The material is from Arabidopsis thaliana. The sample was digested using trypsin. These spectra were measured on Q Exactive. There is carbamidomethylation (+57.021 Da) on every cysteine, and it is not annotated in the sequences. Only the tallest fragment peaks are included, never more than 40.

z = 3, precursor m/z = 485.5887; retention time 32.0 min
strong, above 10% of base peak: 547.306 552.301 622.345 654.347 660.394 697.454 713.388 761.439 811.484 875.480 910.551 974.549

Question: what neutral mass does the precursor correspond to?
The expression (m/z − 1.00728) × 3 evaluates to 1453.744 Da.

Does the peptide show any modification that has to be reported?
The answer is yes: oxidation on M11.

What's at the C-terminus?
Lysine, written K.

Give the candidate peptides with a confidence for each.
FGFEVNTLRPM[+15.9949]K
Conf.: 0.99

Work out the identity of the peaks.
547.306: y_4; 552.301: y_9²⁺; 622.345: y_11-CH4SO²⁺; 654.347: y_11²⁺; 660.394: y_5; 761.439: y_6; 811.484: y_7-CH4SO; 875.480: y_7; 910.551: y_8-CH4SO; 974.549: y_8